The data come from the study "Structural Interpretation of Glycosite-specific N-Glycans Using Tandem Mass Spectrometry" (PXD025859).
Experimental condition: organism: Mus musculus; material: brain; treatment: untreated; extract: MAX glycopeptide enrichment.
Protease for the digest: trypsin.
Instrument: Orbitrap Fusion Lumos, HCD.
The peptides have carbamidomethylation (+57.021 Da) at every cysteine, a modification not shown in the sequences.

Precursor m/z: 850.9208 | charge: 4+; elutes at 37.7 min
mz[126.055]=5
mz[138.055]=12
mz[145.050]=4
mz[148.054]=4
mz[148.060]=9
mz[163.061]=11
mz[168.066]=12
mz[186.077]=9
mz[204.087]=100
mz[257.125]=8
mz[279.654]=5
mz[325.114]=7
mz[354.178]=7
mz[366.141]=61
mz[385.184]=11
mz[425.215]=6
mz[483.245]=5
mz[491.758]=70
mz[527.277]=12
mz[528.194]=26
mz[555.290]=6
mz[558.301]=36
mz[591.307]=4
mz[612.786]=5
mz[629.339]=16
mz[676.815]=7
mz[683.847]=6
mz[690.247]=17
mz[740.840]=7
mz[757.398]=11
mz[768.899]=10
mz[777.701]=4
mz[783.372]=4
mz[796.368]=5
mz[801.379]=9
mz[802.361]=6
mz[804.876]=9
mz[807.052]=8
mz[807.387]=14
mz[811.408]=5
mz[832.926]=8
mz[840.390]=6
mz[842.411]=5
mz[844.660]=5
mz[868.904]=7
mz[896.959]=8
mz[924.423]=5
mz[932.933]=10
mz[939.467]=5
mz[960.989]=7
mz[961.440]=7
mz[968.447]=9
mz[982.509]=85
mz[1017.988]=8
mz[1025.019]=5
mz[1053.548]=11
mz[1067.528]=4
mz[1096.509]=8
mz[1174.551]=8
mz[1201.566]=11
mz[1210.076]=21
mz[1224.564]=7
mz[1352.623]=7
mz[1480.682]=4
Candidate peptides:
1. QPQTQQQ(deam)QQQQQQQQGLGQQAPQQAPSQAR | 30%
2. QPQTQQ(deam)QQQQQQQQQGLGQQAPQQAPSQAR | 25%
3. QPQTQ(deam)QQQQQQQQQQGLGQQAPQQAPSQAR | 25%
4. Q(deam)PQTQQQQQQQQQQQGLGQQAPQQAPSQAR | 5%
These differ only in where the modification sits.
Protein's organism: Mus musculus; Measured neutral mass: 3399.654 Da
Identified fragments, assuming the first:
mz[126.055]=5 ?
mz[138.055]=12 ?
mz[145.050]=4 ?
mz[148.054]=4 ?
mz[148.060]=9 ?
mz[163.061]=11 ?
mz[168.066]=12 ?
mz[186.077]=9 ?
mz[204.087]=100 ?
mz[257.125]=8 internal-QQ
mz[279.654]=5 y5²⁺
mz[325.114]=7 ?
mz[354.178]=7 b3
mz[366.141]=61 ?
mz[385.184]=11 internal-QQQ
mz[425.215]=6 internal-QQAP
mz[483.245]=5 y9-NH3²⁺
mz[491.758]=70 y9²⁺
mz[527.277]=12 y10²⁺
mz[528.194]=26 ?
mz[555.290]=6 ?
mz[558.301]=36 y5
mz[591.307]=4 y11²⁺
mz[612.786]=5 ?
mz[629.339]=16 y6
mz[676.815]=7 ?
mz[683.847]=6 y13²⁺
mz[690.247]=17 ?
mz[740.840]=7 ?
mz[757.398]=11 y7
mz[768.899]=10 y15²⁺
mz[777.701]=4 ?
mz[783.372]=4 ?
mz[796.368]=5 ?
mz[801.379]=9 ?
mz[802.361]=6 ?
mz[804.876]=9 ?
mz[807.052]=8 ?
mz[807.387]=14 ?
mz[811.408]=5 ?
mz[832.926]=8 y16²⁺
mz[840.390]=6 b7
mz[842.411]=5 ?
mz[844.660]=5 ?
mz[868.904]=7 ?
mz[896.959]=8 y17²⁺
mz[924.423]=5 ?
mz[932.933]=10 ?
mz[939.467]=5 ?
mz[960.989]=7 y18²⁺
mz[961.440]=7 ?
mz[968.447]=9 b8
mz[982.509]=85 y9
mz[1017.988]=8 ?
mz[1025.019]=5 y19²⁺
mz[1053.548]=11 y10
mz[1067.528]=4 ?
mz[1096.509]=8 b9
mz[1174.551]=8 ?
mz[1201.566]=11 ?
mz[1210.076]=21 ?
mz[1224.564]=7 b10
mz[1352.623]=7 b11
mz[1480.682]=4 b12